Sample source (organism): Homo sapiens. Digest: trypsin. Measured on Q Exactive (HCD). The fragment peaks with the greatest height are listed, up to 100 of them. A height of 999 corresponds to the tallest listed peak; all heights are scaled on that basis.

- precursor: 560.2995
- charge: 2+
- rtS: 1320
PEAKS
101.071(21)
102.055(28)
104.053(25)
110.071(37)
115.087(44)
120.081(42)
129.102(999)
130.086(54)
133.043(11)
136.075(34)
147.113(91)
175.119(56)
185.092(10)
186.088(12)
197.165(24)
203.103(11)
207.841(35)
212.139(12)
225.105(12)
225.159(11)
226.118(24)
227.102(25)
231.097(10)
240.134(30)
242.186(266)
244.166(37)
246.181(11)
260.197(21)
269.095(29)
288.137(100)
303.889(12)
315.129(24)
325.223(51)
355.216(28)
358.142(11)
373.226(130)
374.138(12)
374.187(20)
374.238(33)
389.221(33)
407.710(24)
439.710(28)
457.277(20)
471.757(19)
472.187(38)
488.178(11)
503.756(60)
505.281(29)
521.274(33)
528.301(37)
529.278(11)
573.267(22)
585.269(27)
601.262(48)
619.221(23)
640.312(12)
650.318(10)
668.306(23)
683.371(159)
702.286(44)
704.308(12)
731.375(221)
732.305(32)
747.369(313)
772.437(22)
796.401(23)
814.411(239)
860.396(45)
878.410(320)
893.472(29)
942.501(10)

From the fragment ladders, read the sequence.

With a charge of 2+, the precursor at m/z 560.2995 amounts to 1118.584 Da as a neutral molecule.

y series (read from the C-terminus; start 19.018, water plus a proton):
y1 147.113: +128.095 = K
y2 260.197: +113.084 = L/I
y3 374.238: +114.041 = N
y4 521.274: +147.036 = M(+15.99)
y5 650.318: +129.044 = E
y6 747.369: +97.051 = P
y7 878.410: +131.041 = M
From the final y ion to the full peptide (MH+): 241.18 = maybe K + L/I; order not shown

From a start of one proton (1.007), the b ions read from the N-terminal end:
b2 242.186: +241.179 = maybe K + L/I; order not shown
b3 373.226: +131.040 = M
b? 860.396: +487.170 = a gap of unknown composition
Step from the last b ion to MH+ less water: 241.19 = maybe K + L/I; order not shown

Combined: (241.179 Da)MPEM[+15.9949]NLK. These steps give only the mass of each gap. L = Leu or Ile.

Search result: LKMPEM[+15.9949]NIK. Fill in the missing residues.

LK weighs 241.179, for the gap of 241.179.
Its calculated mass is 1118.583 Da, and the precursor gives 1118.584.

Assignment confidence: very strong
Fragment matches:
102.055	imm. E
104.053	imm. M
129.102	y1-18
130.086	y1-17
147.113	y1
225.159	b2-17
242.186	b2
260.197	y2
355.216	b3-18
358.142	int(MPE)
373.226	b3
374.138	int(PEM[+15.9949])
374.187	y6^2
374.238	y3
407.710	y7-64^2
439.710	y7^2
457.277	y4-64
471.757	y8-64^2
488.178	int(PEM[+15.9949]N)
503.756	y8^2
521.274	y4
528.301	p-64^2
601.262	int(PEM[+15.9949]NI)
650.318	y5
683.371	y6-64
747.369	y6
796.401	b7-64
814.411	y7-64
860.396	b7
878.410	y7
942.501	y8-64